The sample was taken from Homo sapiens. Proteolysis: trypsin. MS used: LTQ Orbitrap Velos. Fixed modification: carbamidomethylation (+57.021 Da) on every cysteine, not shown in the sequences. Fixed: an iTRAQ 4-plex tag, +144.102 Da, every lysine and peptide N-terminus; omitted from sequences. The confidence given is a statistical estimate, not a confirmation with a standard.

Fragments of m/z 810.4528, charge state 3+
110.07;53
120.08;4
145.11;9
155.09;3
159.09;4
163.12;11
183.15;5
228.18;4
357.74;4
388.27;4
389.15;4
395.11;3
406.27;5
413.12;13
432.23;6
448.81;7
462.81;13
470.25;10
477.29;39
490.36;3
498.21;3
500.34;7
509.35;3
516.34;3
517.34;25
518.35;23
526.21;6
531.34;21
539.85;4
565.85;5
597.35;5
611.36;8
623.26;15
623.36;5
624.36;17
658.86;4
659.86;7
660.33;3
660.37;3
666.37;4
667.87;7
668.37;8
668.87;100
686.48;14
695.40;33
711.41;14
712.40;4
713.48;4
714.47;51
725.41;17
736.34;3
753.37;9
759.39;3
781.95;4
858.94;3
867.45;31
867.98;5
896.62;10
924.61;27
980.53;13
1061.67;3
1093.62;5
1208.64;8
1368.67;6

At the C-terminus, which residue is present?
The residue is lysine (K).

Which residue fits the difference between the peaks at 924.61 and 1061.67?
The separation is 137.06, consistent with histidine (H) at residue mass 137.06.

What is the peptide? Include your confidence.
#1 TKPVPLHCDIIGDAFWK [near certain]

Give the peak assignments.
- b9++, 668.87
- imm H, 110.07
- b4, 714.47
- y2, 477.29
- y4, 695.40
- y6, 867.45
- b6, 924.61
- b2, 518.35
- b7++, 531.34
- y3, 624.36
- b10++, 725.41
- internal PLHCD, 623.26
- a4, 686.48
- b6++, 462.81
- y7, 980.53
- internal HCD, 413.12
- a6, 896.62
- whole tag, 145.11
- y11++, 753.37
- b8++, 611.36
- y9, 1208.64
- b2-H2O, 500.34
- b9-H2O++, 659.86
- internal LHCD, 526.21
- y10, 1368.67
- b5++, 406.27
- y8, 1093.62
- b13++, 867.98
- b4++, 357.74
- internal CDI, 389.15
- imm W, 159.09
- b11++, 781.95
- imm F, 120.08
- b9-H2O++ isotope, 660.37
- internal PLHCDI, 736.34
- b7, 1061.67
- a2, 490.36